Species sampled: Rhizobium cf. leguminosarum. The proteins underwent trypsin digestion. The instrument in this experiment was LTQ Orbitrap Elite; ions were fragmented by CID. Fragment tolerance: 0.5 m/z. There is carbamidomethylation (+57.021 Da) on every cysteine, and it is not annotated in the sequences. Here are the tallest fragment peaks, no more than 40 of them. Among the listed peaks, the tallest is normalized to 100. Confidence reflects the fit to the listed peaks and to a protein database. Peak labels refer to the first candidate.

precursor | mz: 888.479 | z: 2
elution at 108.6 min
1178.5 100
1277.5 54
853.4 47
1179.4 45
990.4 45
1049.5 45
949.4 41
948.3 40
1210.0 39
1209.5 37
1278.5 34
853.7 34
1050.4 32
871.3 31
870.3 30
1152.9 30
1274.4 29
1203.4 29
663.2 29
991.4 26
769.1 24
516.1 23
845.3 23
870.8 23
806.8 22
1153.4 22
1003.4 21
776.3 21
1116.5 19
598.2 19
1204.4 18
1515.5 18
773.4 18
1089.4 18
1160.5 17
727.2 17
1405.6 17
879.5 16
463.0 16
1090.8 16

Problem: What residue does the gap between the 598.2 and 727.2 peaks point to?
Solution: It works out to 129.0, which fits glutamate (E) (residue mass 129.0).

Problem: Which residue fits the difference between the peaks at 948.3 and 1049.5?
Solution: The two peaks differ by 101.2; this matches threonine (T), residue mass 101.0.

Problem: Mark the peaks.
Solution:
663.2  y5
776.3  y6 +L
948.3  y8 +GD
1049.5  y9 +T
1178.5  y10 +E
1277.5  y11 +V
1405.6  y12 +Q
598.2  b6
727.2  b7 +E
1160.5  y10-H2O
516.1  y4 or y9-H2O++
879.5  parent-H2O++
1050.4  y9 iso1
1179.4  y10 iso1
1278.5  y11 iso1

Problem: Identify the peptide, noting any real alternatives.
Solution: LSVAQVETGDLFDLIR (0.99)

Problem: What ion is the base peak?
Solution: m/z 1178.5 is assigned as y10, that is, the last 10 residues (ETGDLFDLIR), charge 1+.

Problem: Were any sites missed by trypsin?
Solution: No missed sites.

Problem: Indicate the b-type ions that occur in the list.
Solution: b6 and b7.

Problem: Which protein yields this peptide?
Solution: Serine acetyltransferase (DLJ82_2369, A0A2Z4YFB3, Rhizobium leguminosarum), residues 65 to 80; it is shared, with other genes numbering 2.